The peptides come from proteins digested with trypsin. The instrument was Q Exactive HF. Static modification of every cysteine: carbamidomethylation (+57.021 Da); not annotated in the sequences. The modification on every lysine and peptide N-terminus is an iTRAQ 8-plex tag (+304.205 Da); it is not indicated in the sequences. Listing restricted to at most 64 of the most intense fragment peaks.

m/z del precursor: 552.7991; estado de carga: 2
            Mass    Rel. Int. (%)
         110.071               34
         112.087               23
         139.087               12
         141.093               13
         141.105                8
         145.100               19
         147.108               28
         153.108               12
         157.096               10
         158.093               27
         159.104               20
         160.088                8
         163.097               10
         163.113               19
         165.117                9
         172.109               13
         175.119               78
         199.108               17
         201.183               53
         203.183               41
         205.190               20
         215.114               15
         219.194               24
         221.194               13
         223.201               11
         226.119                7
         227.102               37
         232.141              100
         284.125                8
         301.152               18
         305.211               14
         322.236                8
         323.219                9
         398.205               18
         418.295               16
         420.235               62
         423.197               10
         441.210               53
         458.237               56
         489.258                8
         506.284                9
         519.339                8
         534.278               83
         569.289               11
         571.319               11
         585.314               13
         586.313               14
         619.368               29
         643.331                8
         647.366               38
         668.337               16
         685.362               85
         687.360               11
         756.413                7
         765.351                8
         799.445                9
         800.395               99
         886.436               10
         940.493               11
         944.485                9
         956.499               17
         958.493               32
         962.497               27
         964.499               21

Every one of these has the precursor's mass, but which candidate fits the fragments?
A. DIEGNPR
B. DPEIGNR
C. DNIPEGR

Best fit: C

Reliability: high
Peaks accounted for:
- y1 +R, 175.119
- y2 +G, 232.141
- y4 +PE, 458.237
- y5 +I, 571.319
- y6 +N, 685.362
- b1 +D, 420.235
- b2 +N, 534.278
- b3 +I, 647.366
- y1-17, 158.093
- y2-17, 215.114
- y4-17, 441.210
- y6-17, 668.337
- a2, 506.284
- a3, 619.368
- internal PE-28, 199.108
- internal PE, 227.102
- internal PEG, 284.125
- imm. R-17, 112.087
- intact tag, 305.211